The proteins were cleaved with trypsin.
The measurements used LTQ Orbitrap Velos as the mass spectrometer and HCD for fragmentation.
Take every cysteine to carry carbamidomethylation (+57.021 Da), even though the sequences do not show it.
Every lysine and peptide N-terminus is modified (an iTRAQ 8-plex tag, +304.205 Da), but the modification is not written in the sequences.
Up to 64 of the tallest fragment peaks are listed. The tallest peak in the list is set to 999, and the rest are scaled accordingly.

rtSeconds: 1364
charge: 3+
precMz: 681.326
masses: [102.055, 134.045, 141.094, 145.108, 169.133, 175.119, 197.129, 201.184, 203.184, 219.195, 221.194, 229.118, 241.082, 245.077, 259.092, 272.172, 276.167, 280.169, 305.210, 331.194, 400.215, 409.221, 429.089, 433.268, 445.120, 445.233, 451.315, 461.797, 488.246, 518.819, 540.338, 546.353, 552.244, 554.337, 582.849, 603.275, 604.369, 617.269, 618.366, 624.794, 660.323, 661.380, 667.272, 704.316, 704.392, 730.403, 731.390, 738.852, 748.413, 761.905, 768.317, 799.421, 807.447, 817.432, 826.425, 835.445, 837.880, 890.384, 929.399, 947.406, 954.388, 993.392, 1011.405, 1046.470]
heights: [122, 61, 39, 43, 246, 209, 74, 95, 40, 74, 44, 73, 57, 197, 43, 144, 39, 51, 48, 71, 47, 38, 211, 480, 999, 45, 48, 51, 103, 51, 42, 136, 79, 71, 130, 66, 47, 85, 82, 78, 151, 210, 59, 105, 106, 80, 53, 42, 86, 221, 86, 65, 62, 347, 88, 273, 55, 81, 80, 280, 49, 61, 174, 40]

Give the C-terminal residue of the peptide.
Arginine, written R.

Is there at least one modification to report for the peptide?
Yes - oxidation on M14.

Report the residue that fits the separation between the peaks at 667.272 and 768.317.
The gap amounts to 101.045; the matching residue is threonine (T) at residue mass 101.048.

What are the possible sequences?
QIDSSPVGGETDEM(+15.99)TR
Match confidence: 99%

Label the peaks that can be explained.
102.055  Imm-E
175.119  y1
276.167  y2
305.210  whole tag
433.268  b1
488.246  y4-CH4SO
546.353  b2
552.244  y4
603.275  y5-CH4SO
661.380  b3
667.272  y5
704.316  y6-CH4SO
730.403  b4-H2O
731.390  b4-NH3
748.413  b4
768.317  y6
807.447  a5
817.432  b5-H2O
835.445  b5
890.384  y8-CH4SO
947.406  y9-CH4SO
954.388  y8
993.392  y9-H2O
1011.405  y9
1046.470  y10-CH4SO

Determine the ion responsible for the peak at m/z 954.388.
At m/z 954.388 the ion is y8, which denotes the last 8 residues (GETDEMTR), charge 1+.

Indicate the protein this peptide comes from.
Protein transport protein sec16 (Sec16a, A0A8I5ZTA3, Rattus norvegicus), residues 579 to 594.